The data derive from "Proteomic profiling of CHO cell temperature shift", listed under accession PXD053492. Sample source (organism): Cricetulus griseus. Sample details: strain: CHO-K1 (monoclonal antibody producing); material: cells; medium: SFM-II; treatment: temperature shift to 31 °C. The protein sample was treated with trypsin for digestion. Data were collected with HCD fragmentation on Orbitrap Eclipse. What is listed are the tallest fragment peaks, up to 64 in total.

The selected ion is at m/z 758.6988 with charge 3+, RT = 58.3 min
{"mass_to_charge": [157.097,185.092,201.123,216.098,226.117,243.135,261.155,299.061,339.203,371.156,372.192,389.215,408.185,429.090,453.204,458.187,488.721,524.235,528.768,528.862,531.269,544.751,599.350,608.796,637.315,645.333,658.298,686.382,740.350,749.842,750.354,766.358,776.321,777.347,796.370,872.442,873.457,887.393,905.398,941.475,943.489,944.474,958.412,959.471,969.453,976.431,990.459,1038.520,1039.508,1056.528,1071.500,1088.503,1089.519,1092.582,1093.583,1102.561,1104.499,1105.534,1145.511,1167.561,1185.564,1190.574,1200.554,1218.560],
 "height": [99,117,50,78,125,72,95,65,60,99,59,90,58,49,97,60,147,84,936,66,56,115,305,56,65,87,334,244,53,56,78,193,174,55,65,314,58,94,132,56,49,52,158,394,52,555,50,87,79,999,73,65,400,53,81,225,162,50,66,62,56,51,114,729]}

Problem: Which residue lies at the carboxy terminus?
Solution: Lysine [K].

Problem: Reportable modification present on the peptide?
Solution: Nope.

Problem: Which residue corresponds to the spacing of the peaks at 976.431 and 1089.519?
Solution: The separation is 113.088, consistent with leucine or isoleucine (L/I) at residue mass 113.084.

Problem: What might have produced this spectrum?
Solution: {"EVSHPPEEALEPSGESPIQNK": 0.99}

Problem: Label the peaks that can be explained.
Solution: int(PS-CO) 157.097, int(PS) 185.092, a2 201.123, y4-NH3^2+ 243.135, y2 261.155, int(PIQ) 339.203, int(EPSG) 371.156, y3 389.215, b4 453.204, int(PSGES) 458.187, b9^2+ 488.721, int(PPEEA) 524.235, y10^2+ 528.768, y5 599.350, int(PPEEAL) 637.315, y6 686.382, y8 872.442, b8-H2O 887.393, b8 905.398, y9-H2O 941.475, b9-H2O 958.412, y9 959.471, b9 976.431, y10-H2O 1038.520, y10-NH3 1039.508, y10 1056.528, b10-H2O 1071.500, b10 1089.519, y11-H2O 1167.561, y11 1185.564, b11-H2O 1200.554, b11 1218.560

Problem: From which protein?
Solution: Inhibitor of nuclear factor kappa-B kinase subunit alpha (I79_016400, G3HZA3), residues 623 to 643 (not unique: other genes encoding it, 2).

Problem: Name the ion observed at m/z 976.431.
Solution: The ion at m/z 976.431 is b9, corresponding to the first 9 residues (EVSHPPEEA), charge 1+.

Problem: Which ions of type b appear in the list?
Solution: b4, b8, b9, b10 and b11.